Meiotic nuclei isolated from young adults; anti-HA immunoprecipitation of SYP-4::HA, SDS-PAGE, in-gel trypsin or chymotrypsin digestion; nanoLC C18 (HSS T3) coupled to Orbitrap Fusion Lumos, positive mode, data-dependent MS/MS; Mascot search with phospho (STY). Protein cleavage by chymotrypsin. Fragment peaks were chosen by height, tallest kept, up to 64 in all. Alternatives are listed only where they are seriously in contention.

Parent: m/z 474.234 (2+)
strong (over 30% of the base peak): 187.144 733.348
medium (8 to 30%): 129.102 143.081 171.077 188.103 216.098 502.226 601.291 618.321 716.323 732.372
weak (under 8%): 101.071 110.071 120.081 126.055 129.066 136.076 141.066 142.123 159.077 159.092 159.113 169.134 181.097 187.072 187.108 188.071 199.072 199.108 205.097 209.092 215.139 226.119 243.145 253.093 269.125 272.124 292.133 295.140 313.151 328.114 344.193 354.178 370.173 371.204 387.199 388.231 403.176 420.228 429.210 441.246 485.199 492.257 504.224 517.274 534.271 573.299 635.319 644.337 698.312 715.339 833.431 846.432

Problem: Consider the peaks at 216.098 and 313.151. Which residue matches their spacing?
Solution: That is a gap of 97.053, so it matches proline (P) (residue mass 97.053).

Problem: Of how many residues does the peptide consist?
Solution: 8 amino acid residues.

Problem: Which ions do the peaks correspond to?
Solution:
* 292.133 = y2
* 420.228 = y3
* 534.271 = y4
* 635.319 = y5
* 732.372 = y6
* 216.098 = b2
* 313.151 = b3
* 715.339 = y6-17
* 199.072 = b2-17
* 295.140 = b3-18
* 188.103 = a2

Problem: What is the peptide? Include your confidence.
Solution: NTPTNKC[Carbamidomethyl]L, 99%

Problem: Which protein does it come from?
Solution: NADH dehydrogenase [ubiquinone] 1 alpha subcomplex subunit 10, mitochondrial (nuo-4, Q21233), residues 227 to 234.

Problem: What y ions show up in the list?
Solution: y2, y3, y4, y5 and y6.

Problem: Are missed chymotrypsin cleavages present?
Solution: The peptide contains none.